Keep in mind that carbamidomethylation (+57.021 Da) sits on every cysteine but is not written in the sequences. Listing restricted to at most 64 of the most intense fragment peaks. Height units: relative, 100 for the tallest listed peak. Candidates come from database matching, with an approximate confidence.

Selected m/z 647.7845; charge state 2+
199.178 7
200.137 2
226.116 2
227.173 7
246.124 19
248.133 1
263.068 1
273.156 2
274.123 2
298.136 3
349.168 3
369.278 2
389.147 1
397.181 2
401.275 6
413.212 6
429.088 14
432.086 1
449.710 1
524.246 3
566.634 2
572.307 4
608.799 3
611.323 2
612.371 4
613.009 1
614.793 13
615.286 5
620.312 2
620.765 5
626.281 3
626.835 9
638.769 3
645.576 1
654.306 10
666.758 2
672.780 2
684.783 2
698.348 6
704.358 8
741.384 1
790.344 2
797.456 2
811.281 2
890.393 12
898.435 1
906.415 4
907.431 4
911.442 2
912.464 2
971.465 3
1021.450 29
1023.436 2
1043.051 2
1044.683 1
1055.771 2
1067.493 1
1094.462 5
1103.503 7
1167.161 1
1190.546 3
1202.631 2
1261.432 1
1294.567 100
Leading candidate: CIDSDGTELER (confidence 90%)
Mods: only the fixed ones
Elemental formula: C50H83N15O23S
Monoisotopic mass: 1293.5507 Da
Precursor mass error: +2.9 ppm
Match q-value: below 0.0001
Protein: Phosphomannomutase/phosphoglucomutase (CPM_0370, A0A1N5SY71)
Taxon: Cuniculiplasma divulgatum
Stretches of unproven order: C1-I2, S4-D5, G6-R11
What each peak is: 704.358 -> y6, 906.415 -> y8, 1021.450 -> y9, 274.123 -> b2, 389.147 -> b3, 246.124 -> a2, 638.769 -> p-H2O++, 1294.567 -> p

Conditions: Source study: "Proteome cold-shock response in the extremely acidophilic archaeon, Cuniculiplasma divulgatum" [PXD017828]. The sample was obtained from Cuniculiplasma divulgatum. The proteins were cleaved with trypsin.